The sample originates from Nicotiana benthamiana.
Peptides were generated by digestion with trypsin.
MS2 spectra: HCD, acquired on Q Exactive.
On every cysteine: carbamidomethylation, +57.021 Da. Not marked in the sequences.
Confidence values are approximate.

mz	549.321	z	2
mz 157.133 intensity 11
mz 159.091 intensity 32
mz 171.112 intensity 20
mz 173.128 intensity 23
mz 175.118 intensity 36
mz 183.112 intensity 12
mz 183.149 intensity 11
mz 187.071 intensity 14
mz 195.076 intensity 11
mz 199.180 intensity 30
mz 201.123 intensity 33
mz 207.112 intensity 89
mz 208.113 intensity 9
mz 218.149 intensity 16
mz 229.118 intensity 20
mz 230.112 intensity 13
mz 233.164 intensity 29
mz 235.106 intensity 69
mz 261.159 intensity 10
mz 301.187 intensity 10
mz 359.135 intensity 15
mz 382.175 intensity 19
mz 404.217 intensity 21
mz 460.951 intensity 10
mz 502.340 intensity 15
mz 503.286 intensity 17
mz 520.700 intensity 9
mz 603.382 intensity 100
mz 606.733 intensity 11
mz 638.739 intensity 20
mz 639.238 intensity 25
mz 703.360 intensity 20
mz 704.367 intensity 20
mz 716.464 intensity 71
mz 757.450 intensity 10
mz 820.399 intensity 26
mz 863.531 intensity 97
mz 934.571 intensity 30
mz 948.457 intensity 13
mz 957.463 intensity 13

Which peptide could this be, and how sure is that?
YAFLTTLLR [99%]

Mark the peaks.
175.118: y1; 502.340: y4; 603.382: y5; 716.464: y6; 863.531: y7; 934.571: y8; 235.106: b2; 382.175: b3; 207.112: a2; 233.164: internal FL-CO; 261.159: internal FL

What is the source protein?
Brefeldin A-inhibited guanine nucleotide-exchange protein 5 (LOC104246226, A0A1U7YAZ8, Nicotiana sylvestris), residues 907 to 915; the same sequence is also encoded elsewhere (other genes: 2).

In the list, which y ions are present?
y1, y4, y5, y6, y7 and y8.